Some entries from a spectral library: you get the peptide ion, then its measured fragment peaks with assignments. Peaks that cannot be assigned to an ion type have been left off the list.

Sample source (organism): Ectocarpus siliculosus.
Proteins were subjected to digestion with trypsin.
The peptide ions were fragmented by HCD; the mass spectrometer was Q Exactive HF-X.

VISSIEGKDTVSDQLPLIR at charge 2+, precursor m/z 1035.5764
[
175.12 [394] y1
185.16 [323] a2
213.16 [360] b2
300.19 [141] b3
369.21 [578] b4-H2O
387.22 [263] b4
417.20 [146] internal SSIE
472.31 [130] a5
481.31 [104] y4-NH3
482.30 [247] b5-H2O
498.34 [888] y4
500.31 [110] b5
611.42 [140] y5
629.35 [132] b6
721.40 [188] y13^2
739.48 [611] y6
785.93 [211] y14^2
842.47 [146] y15^2
854.51 [164] y7
885.98 [207] y16^2
929.50 [999] b9
941.54 [683] y8
986.04 [122] y18^2
1026.57 [389] p-H2O^2
1030.54 [106] b10
1040.61 [266] y9
1129.61 [121] b11
1141.66 [460] y10
1256.69 [922] y11
1331.67 [164] b13
1384.78 [229] y12
1441.80 [855] y13
1570.84 [629] y14
1572.81 [156] b15
1683.92 [99] y15
1858.00 [152] y17
]
Conf.: confident

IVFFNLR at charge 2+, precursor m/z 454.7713
[
72.08 [178] Imm-V
86.10 [999] Imm-L/I
120.08 [294] Imm-F
175.12 [146] y1
185.16 [984] a2
213.16 [317] b2
549.31 [209] y4
696.38 [627] y5
795.45 [87] y6
]
Conf.: confident

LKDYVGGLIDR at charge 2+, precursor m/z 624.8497
[
136.08 [418] Imm-Y
175.12 [534] y1
225.16 [72] b2-NH3
242.19 [364] b2
244.13 [84] internal KD
279.10 [91] internal DY
357.21 [250] b3
378.17 [68] internal DYV
435.19 [147] internal DYVG
568.31 [368] y10^2
573.34 [92] y5
619.35 [71] b5
630.36 [758] y6
729.43 [410] y7
892.49 [380] y8
989.51 [94] y9-H2O
1007.52 [999] y9
]
Conf.: confident

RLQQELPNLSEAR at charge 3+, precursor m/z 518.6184
[
175.12 [427] y1
246.16 [231] y2
393.71 [339] y7^2
398.25 [233] b3
462.23 [358] y4
526.31 [249] b4
575.32 [227] y5
627.36 [177] a5
655.35 [999] b5
689.36 [262] y6
740.44 [177] a6
768.44 [390] b6
786.41 [886] y7
]
Conf.: confident